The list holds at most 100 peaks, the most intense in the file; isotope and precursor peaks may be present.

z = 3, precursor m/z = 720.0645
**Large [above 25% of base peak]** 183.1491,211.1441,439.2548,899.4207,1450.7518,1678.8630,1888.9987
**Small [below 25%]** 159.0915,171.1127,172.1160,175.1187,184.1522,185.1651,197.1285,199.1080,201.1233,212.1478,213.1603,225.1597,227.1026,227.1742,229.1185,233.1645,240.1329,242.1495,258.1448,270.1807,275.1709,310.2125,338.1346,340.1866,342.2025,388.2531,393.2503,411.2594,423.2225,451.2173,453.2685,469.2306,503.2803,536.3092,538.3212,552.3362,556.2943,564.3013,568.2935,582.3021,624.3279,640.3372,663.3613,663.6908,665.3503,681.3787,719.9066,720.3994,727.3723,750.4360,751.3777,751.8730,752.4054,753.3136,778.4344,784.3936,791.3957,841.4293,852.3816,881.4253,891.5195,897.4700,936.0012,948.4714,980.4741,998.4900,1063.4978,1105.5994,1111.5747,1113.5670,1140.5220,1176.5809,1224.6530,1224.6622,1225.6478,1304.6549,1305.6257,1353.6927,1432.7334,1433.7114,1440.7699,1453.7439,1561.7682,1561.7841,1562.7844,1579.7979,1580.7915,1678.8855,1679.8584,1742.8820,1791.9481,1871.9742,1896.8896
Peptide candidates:
1) GLVPIVEPEILVDGSHDIQK, confident, 99%
Monoisotopic mass: 2157.1681 Da; Explained intensity: 85%; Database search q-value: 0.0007; Observed mass: 2157.172 Da; Peptide ends: one end was not made by the enzyme
Ions assigned:
m/z 171.11: b2
m/z 172.12: b2 iso1
m/z 183.15: internal PI-CO
m/z 184.15: internal PI-CO iso1
m/z 185.17: internal LV-CO
m/z 197.13: internal VP
m/z 199.11: internal EP-CO
m/z 201.12: internal VE-CO
m/z 211.14: internal PI
m/z 212.15: internal PI iso1
m/z 213.16: internal LV
m/z 227.10: internal EP
m/z 227.17: internal IL
m/z 229.12: internal VE
m/z 242.15: internal IQ
m/z 258.14: y2-NH3
m/z 270.18: b3
m/z 275.17: y2
m/z 310.21: internal LVP
m/z 340.19: internal PEI
m/z 342.20: internal IVE
m/z 388.25: y3
m/z 439.25: internal PIVE
m/z 453.27: internal PEIL
m/z 469.23: internal EPEI
m/z 503.28: y4
m/z 536.31: internal PIVEP
m/z 552.34: internal PEILV
m/z 556.29: y10++
m/z 640.34: y5
m/z 663.36: y18+++
m/z 663.69: y18+++ iso1
m/z 665.35: internal PIVEPE
m/z 727.37: y6
m/z 784.39: y7
m/z 899.42: y8
m/z 936.00: y17-H2O++
m/z 980.47: y9-H2O
m/z 998.49: y9
m/z 1111.57: y10
m/z 1224.66: y11
m/z 1353.69: y12
m/z 1432.73: y13-H2O
m/z 1450.75: y13
m/z 1561.78: y14-H2O
m/z 1562.78: y14-H2O iso1
m/z 1579.80: y14
m/z 1580.79: y14 iso1
m/z 1678.86: y15
m/z 1679.86: y15 iso1
m/z 1791.95: y16
m/z 1871.97: y17-NH3
m/z 1889.00: y17

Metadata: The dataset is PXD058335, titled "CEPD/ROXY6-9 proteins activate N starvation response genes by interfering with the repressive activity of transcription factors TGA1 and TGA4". Biological source: Arabidopsis thaliana. Sample details: strain: Col-0; material: root; treatment: biotin 150 µM, 1 h; extract: streptavidin pull-down of biotinylated proteins. The proteins underwent trypsin digestion. The measurements were made on Q Exactive HF. Fragment peaks have been charge-reduced to 1+ wherever their charge could be determined.